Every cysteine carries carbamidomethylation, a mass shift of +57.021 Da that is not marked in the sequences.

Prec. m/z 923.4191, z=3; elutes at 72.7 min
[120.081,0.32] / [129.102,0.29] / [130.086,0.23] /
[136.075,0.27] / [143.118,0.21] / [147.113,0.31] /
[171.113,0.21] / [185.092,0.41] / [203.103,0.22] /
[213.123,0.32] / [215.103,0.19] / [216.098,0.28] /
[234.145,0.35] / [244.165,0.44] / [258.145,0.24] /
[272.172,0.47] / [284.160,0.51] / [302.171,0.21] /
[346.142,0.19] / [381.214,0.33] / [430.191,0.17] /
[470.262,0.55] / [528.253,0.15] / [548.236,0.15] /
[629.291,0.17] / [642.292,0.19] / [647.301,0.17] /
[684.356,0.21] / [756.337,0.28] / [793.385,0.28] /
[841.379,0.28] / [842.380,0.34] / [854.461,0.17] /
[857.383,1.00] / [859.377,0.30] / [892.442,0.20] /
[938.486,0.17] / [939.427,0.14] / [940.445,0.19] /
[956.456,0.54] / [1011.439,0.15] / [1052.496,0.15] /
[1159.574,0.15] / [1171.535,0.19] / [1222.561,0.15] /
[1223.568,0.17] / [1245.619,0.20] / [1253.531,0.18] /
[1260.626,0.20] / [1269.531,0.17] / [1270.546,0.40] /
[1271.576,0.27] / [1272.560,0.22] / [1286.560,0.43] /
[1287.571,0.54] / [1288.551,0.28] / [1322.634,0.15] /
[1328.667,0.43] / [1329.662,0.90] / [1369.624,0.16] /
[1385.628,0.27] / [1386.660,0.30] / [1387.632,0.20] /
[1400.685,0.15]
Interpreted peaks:
147.113 y1 +K
234.145 y2 +S
381.214 y3 +F
528.253 y4 +M[Oxidation]
642.292 y5 +N
756.337 y6 +N
857.383 y7 +T
956.456 y8 +V
1171.535 y10 +SQ
1286.560 y11 +D
1385.628 y12 +V
203.103 b2 +TT
302.171 b3 +V
548.236 b5 +MD
647.301 b6 +V
1011.439 b9 +YNS
1270.546 b12 +MAG
129.102 y1-H2O
130.086 y1-NH3
793.385 y7-CH4SO
939.427 y8-NH3
1269.531 y11-NH3
185.092 b2-H2O
284.160 b3-H2O
629.291 b6-H2O
1253.531 b12-NH3
143.118 int. GI-CO
171.113 int. GI
215.103 int. DV
216.098 int. SQ
346.142 int. VMD
430.191 int. VDSQ
120.081 imm. F
136.075 imm. Y
1287.571 y11 iso1
Plausible peptides:
1) TTVMDVYNSMAGIVDSQVTNNM[Oxidation]FSK: 90%
Mods: oxidation on M22
Molecular formula: C116H186N30O42S3
Calculated monoisotopic mass: 2767.2503 Da
Precursor error: -5.4 ppm
Explained intensity: 56%
Bond coverage: 17 of 24
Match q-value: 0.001
Stretches of unproven order: M4-D5, Y7-S9, M10-G12, S16-Q17

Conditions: Proteins were digested with trypsin. Acquired with HCD fragmentation.